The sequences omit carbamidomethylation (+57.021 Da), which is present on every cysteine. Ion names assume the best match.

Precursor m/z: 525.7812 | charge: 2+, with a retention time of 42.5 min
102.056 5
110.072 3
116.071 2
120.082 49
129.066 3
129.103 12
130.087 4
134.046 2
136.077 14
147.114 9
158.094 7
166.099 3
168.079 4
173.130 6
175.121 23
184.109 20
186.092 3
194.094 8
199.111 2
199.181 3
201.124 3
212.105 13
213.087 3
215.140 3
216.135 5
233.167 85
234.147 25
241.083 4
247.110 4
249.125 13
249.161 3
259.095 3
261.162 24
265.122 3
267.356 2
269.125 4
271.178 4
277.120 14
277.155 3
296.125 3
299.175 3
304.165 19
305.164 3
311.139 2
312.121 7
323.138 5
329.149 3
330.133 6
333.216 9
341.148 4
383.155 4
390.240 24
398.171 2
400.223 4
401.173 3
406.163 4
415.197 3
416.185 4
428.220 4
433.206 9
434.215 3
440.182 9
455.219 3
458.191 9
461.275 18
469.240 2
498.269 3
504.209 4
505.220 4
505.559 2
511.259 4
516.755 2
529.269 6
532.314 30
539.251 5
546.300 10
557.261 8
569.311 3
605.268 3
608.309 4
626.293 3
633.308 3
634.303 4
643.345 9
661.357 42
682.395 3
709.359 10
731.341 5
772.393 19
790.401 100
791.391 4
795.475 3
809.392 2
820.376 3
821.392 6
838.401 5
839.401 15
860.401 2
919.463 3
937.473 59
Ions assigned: 147.114 is y1 | 234.147 is y2 | 333.216 is y3 | 390.240 is y4 | 461.275 is y5 | 532.314 is y6 | 661.357 is y7 | 790.401 is y8 | 937.473 is y9 | 469.240 is y9 2+ | 261.162 is b2 | 129.103 is y1-H2O | 130.087 is y1-NH3 | 216.135 is y2-H2O | 643.345 is y7-H2O | 772.393 is y8-H2O | 919.463 is y9-H2O | 233.167 is a2 | 129.066 is AG internal | 241.083 is EE-H2O internal | 249.125 is FE-CO internal | 259.095 is EE internal | 277.120 is FE internal | 299.175 is AAGV internal | 312.121 is EEA-H2O internal | 329.149 is EAAG internal | 330.133 is EEA internal | 401.173 is EEAA internal | 406.163 is FEE internal | 102.056 is Imm-E | 120.082 is Imm-F
Likeliest peptide: IFEEAAGVSK - 0.99
Mods: none | Calculated mass: 1049.5393 Da | Intensity explained: 62% | Cleavages seen: 9 of 9 | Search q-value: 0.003 | Precursor neutral mass: 1049.548 Da | Cleavage: one end was not made by the enzyme

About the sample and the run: The sample was digested using trypsin. Instrument used: Orbitrap Fusion Lumos. Fragmentation used: HCD.